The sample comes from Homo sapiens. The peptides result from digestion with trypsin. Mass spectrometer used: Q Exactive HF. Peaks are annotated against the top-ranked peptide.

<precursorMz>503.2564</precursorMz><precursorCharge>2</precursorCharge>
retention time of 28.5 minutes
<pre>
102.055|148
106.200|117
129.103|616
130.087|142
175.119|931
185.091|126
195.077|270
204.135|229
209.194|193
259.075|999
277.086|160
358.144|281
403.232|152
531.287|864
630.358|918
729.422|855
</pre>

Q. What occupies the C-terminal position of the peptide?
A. Arginine (R)

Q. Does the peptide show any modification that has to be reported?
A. Yes, it is modified: oxidation on M2.

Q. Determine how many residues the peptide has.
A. Length: 8 residues.

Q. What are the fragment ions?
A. 259.075 b2-H2O; 175.119 y1; 630.358 y5; 531.287 y4; 729.422 y6; 358.144 b3-H2O; 277.086 b2; 403.232 y3; 102.055 a1

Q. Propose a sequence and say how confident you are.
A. EM(+15.99)VVQVER, firm, 99%

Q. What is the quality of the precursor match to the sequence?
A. The m/z calculates to 503.2553, so the error is +2.2 ppm.